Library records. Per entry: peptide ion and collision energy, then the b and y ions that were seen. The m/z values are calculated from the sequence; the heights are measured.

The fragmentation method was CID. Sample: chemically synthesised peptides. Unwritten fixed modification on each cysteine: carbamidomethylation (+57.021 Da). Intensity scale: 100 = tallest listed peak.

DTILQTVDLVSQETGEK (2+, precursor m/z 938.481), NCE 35
Ion at 330.166, int. 3.00 b3
Ion at 333.177, int. 5.00 y3
Ion at 434.225, int. 7.00 y4
Ion at 443.250, int. 6.00 b4
Ion at 563.267, int. 13.00 y5
Ion at 571.309, int. 4.00 b5
Ion at 672.356, int. 5.00 b6
Ion at 691.326, int. 17.00 y6
Ion at 717.360, int. 2.00 y13^2
Ion at 771.425, int. 11.00 b7
Ion at 773.902, int. 9.00 y14^2
Ion at 778.358, int. 100.00 y7
Ion at 830.444, int. 2.00 y15^2
Ion at 877.426, int. 27.00 y8
Ion at 886.452, int. 6.00 b8
Ion at 990.510, int. 11.00 y9
Ion at 999.536, int. 13.00 b9
Ion at 1098.604, int. 33.01 b10
Ion at 1105.537, int. 52.98 y10
Ion at 1185.636, int. 8.00 b11
Ion at 1204.606, int. 14.00 y11
Ion at 1305.653, int. 21.00 y12
Ion at 1313.695, int. 4.00 b12
Ion at 1433.712, int. 10.00 y13
Ion at 1442.737, int. 6.00 b13
Ion at 1543.785, int. 6.00 b14
Ion at 1546.796, int. 2.00 y14
Ion at 1600.807, int. 1.00 b15
Ion at 1729.849, int. 6.00 b16

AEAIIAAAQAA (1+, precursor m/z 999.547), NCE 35
Ion at 498.292, int. 1.00 b5
Ion at 502.262, int. 2.00 y6
Ion at 569.329, int. 5.00 b6
Ion at 615.346, int. 1.00 y7
Ion at 640.366, int. 12.00 b7
Ion at 711.404, int. 27.00 b8
Ion at 728.430, int. 2.00 y8
Ion at 799.467, int. 1.00 y9
Ion at 839.462, int. 33.01 b9
Ion at 910.499, int. 100.00 b10
Ion at 928.510, int. 4.00 y10

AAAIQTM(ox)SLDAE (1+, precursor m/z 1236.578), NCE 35
Ion at 534.241, int. 2.00 y5
Ion at 556.309, int. 2.00 b6
Ion at 681.276, int. 9.00 y6
Ion at 703.344, int. 11.00 b7
Ion at 782.324, int. 18.99 y7
Ion at 790.376, int. 12.00 b8
Ion at 903.460, int. 42.99 b9
Ion at 910.382, int. 20.00 y8
Ion at 1018.487, int. 83.98 b10
Ion at 1023.466, int. 12.00 y9
Ion at 1089.525, int. 100.00 b11
Ion at 1094.503, int. 5.00 y10

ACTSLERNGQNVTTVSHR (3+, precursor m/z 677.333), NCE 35
Ion at 232.075, int. 5.55 b2
Ion at 300.167, int. 3.70 y5^2
Ion at 312.178, int. 3.70 y2
Ion at 333.123, int. 3.70 b3
Ion at 350.690, int. 3.70 y6^2
Ion at 399.210, int. 18.52 y3
Ion at 400.225, int. 7.41 y7^2
Ion at 420.155, int. 3.70 b4
Ion at 457.246, int. 3.70 y8^2
Ion at 466.716, int. 1.85 b8^2
Ion at 495.227, int. 5.55 b9^2
Ion at 498.278, int. 14.82 y4
Ion at 521.275, int. 3.70 y9^2
Ion at 533.239, int. 5.55 b5
Ion at 559.256, int. 5.55 b10^2
Ion at 599.326, int. 33.33 y5
Ion at 606.808, int. 18.52 y11^2
Ion at 616.278, int. 20.37 b11^2
Ion at 662.281, int. 7.41 b6
Ion at 665.812, int. 59.28 b12^2
Ion at 684.858, int. 11.11 y12^2
Ion at 700.374, int. 90.72 y6
Ion at 716.336, int. 9.26 b13^2
Ion at 749.379, int. 29.64 y13^2
Ion at 766.860, int. 3.70 b14^2
Ion at 799.442, int. 16.66 y7
Ion at 805.922, int. 14.82 y14^2
Ion at 818.383, int. 5.55 b7
Ion at 849.438, int. 37.04 y15^2
Ion at 899.961, int. 100.00 y16^2
Ion at 913.485, int. 12.96 y8
Ion at 928.439, int. 5.55 b17^2
Ion at 932.425, int. 3.70 b8
Ion at 989.447, int. 3.70 b9
Ion at 1117.505, int. 5.55 b10
Ion at 1231.548, int. 1.85 b11
Ion at 1330.617, int. 3.70 b12

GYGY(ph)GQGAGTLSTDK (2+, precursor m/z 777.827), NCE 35
Ion at 262.140, int. 4.00 y2
Ion at 278.114, int. 5.00 b3
Ion at 363.187, int. 10.00 y3
Ion at 396.709, int. 6.00 y8^2
Ion at 450.219, int. 46.00 y4
Ion at 517.759, int. 2.00 y11^2
Ion at 521.143, int. 28.00 b4
Ion at 563.304, int. 25.00 y5
Ion at 578.165, int. 10.00 b5
Ion at 639.274, int. 7.00 y12^2
Ion at 664.351, int. 12.00 y6
Ion at 667.785, int. 68.02 y13^2
Ion at 706.223, int. 22.00 b6
Ion at 721.373, int. 77.00 y7
Ion at 749.317, int. 10.00 y14^2
Ion at 763.245, int. 7.00 b7
Ion at 792.410, int. 22.00 y8
Ion at 834.282, int. 14.00 b8
Ion at 849.431, int. 100.00 y9
Ion at 891.303, int. 4.00 b9
Ion at 977.490, int. 14.00 y10
Ion at 992.351, int. 4.00 b10
Ion at 1034.511, int. 70.02 y11
Ion at 1105.435, int. 16.00 b11
Ion at 1192.467, int. 5.00 b12
Ion at 1277.541, int. 8.00 y12
Ion at 1293.515, int. 2.00 b13
Ion at 1334.562, int. 11.00 y13
Ion at 1408.542, int. 10.00 b14

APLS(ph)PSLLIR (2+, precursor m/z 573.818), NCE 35
Ion at 169.097, int. 4.00 b2
Ion at 175.119, int. 7.00 y1
Ion at 282.181, int. 5.00 b3
Ion at 288.203, int. 7.00 y2
Ion at 301.205, int. 1.00 y5^2
Ion at 349.732, int. 1.00 y6^2
Ion at 401.287, int. 20.00 y3
Ion at 433.231, int. 1.00 y7^2
Ion at 449.180, int. 3.00 b4
Ion at 489.773, int. 29.00 y8^2
Ion at 514.371, int. 10.00 y4
Ion at 538.299, int. 100.00 y9^2
Ion at 546.232, int. 24.00 b5
Ion at 601.403, int. 7.00 y5
Ion at 698.456, int. 73.00 y6
Ion at 746.348, int. 2.00 b7
Ion at 859.432, int. 2.00 b8
Ion at 865.454, int. 15.00 y7
Ion at 972.517, int. 5.00 b9
Ion at 978.538, int. 10.00 y8

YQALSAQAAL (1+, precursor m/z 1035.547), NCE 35
Ion at 363.166, int. 3.00 b3
Ion at 402.235, int. 2.00 y4
Ion at 476.250, int. 3.00 b4
Ion at 560.304, int. 5.00 y6
Ion at 563.282, int. 2.00 b5
Ion at 634.320, int. 15.00 b6
Ion at 673.388, int. 4.00 y7
Ion at 744.425, int. 18.99 y8
Ion at 762.378, int. 21.00 b7
Ion at 833.415, int. 64.99 b8
Ion at 904.452, int. 100.00 b9